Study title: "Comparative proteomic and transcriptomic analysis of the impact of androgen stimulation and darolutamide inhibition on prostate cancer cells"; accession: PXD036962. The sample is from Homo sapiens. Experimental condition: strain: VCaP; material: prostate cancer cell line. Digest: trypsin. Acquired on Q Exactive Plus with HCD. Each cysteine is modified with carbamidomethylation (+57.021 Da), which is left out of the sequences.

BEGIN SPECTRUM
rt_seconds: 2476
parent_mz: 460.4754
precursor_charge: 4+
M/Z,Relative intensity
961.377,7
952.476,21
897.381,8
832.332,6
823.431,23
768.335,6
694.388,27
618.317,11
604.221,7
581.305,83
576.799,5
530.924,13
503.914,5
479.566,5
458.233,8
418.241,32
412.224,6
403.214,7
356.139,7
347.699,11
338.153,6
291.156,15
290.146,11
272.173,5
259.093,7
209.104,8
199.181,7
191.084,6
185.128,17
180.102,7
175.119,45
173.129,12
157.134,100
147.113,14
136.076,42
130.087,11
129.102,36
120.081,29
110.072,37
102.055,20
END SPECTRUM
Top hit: AIM[Oxidation]AHM[Oxidation]TVEEIYKDR
Confidence: almost certain, 99%
Lower-ranked matches: none
Precursor mass error: +1.2 ppm
Bonds covered: 10 of 14
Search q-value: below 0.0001
Protein: Flotillin-1 (FLOT1, O75955)
Species: Homo sapiens
Precursor neutral mass: 1837.872 Da
Residues the ladder does not order: A1-I2, M3-A4, H5-M6, T7-V8
Interpreted peaks: a2 157.134 | y4 581.305 | y1 175.119 | immonium Y 136.076 | immonium H 110.072 | y3 418.241 | y5 694.388 | y6 823.431 | y7 952.476 | immonium E 102.055 | b2 185.128 | y4²⁺ 291.156 | y5²⁺ 347.699 | y2 290.146 | AH internal 209.104 | EE internal 259.093 | M[Oxidation]AH internal 356.139 | y6-H2O²⁺ 403.214 | y9²⁺ 576.799 | y11³⁺ 479.566